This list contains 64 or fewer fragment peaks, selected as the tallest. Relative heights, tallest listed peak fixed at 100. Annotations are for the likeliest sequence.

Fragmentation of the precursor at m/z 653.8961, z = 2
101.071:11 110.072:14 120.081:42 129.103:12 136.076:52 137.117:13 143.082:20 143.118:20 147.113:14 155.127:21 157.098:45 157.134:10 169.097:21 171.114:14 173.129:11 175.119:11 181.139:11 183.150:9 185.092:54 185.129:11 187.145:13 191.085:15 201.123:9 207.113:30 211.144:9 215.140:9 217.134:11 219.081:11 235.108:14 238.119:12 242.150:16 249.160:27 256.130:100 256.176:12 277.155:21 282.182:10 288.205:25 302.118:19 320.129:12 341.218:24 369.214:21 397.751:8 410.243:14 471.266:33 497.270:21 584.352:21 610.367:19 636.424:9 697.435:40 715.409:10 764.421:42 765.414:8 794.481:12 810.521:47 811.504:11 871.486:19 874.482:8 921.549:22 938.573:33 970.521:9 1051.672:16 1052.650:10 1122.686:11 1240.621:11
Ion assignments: 155.127 (y1) | 256.176 (y2) | 471.266 (y4) | 584.352 (y5) | 697.435 (y6) | 810.521 (y7) | 938.573 (y8) | 1051.672 (y9) | 185.092 (b2) | 256.130 (b3) | 369.214 (b4) | 497.270 (b5) | 137.117 (y1-H2O) | 921.549 (y8-NH3) | 238.119 (b3-H2O) | 157.098 (a2) | 341.218 (a4) | 157.134 (internal-AL-CO) | 169.097 (internal-PA) | 185.129 (internal-AL) | 187.145 (internal-LT-CO) | 215.140 (internal-LT) | 242.150 (internal-LQ) | 282.182 (internal-PAL) | 410.243 (internal-PALQ) | 101.071 (Q immonium)
Ranking:
- SPALQILLTNTK[Label:13C(6)15N(2)] (99%)
Formula: C52[13C]6H103N13[15N]2O18
Mass error: +2.2 ppm
Explained intensity: 51%
Bonds covered: 9 of 11
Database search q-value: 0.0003
From protein: Mevalonate kinase (MVK, Q03426)
Location: 227-238

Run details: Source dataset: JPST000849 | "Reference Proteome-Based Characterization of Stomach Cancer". Taxonomy: Homo sapiens. Conditions of this sample: strain: SNU-1; material: cells; health: stomach cancer; fraction: fraction 7. Protein digestion was performed with trypsin. MS instrument: Q Exactive | fragmentation: HCD.